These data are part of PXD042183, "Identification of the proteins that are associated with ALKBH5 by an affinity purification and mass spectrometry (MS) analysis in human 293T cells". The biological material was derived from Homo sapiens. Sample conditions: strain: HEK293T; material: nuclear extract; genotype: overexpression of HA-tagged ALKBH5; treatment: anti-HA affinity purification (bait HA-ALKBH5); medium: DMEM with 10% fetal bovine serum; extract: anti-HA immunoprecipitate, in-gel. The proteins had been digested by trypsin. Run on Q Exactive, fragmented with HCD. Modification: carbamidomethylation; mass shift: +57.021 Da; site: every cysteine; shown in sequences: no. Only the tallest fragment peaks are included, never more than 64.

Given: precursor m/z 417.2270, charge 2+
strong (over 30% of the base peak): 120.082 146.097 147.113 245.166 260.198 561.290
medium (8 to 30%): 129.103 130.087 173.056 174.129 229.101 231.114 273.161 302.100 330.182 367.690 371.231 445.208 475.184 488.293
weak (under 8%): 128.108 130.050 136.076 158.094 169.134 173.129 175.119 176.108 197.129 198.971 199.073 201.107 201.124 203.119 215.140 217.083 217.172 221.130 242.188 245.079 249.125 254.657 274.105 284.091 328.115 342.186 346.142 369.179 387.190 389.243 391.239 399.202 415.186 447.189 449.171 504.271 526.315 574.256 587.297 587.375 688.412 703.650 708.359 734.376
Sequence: [-17.0265]-QSFEVLK
P(correct): 0.80
Also possible: VTQDELK picked at isotope +1 (confidence 0.15)
The fragments do not clearly separate these candidates.
Assigned peaks, assuming the first: [(120.082, "Imm-F"), (129.103, "y1-H2O+"), (130.087, "y1-NH3+"), (147.113, "y1+"), (199.073, "b2+"), (242.188, "y2-H2O+"), (260.198, "y2+"), (346.142, "b3+"), (447.189, "a4+"), (475.184, "b4+"), (574.256, "b5+")]